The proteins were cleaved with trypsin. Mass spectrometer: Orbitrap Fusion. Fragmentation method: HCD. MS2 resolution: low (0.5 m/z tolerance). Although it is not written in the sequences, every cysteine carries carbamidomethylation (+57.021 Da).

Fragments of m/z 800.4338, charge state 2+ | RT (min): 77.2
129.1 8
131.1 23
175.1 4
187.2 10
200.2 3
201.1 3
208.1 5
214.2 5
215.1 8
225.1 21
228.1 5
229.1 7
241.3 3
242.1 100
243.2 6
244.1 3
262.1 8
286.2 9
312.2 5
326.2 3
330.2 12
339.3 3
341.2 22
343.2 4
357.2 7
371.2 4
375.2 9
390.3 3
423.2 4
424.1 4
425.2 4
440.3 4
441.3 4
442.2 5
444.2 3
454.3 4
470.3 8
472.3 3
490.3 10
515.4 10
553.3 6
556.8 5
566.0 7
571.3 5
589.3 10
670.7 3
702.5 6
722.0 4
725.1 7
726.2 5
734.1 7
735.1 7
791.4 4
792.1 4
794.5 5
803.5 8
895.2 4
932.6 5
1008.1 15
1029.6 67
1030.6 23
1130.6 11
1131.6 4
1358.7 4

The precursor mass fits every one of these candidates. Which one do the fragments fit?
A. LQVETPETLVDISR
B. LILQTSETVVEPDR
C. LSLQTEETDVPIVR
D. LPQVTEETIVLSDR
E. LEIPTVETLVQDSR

LQVETPETLVDISR (A). Tally of matched b and y ions: 17 for A, 2 for B, 3 for C, 7 for D and 3 for E.

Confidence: confident
Annotated peaks:
y1 175.1
a2 214.2
b2-NH3 225.1
b2 242.1
y2 262.1
b3 341.2
y3-H2O 357.2
y3 375.2
a4 442.2
b4 470.3
y4-H2O 472.3
y4 490.3
y9(2+) 515.4
b5-H2O 553.3
y10(2+) 566.0
y5 589.3
y6 702.5
y7 803.5
y8 932.6
y9 1029.6
y9 13C 1030.6
y10 1130.6
y10 13C 1131.6
y12 1358.7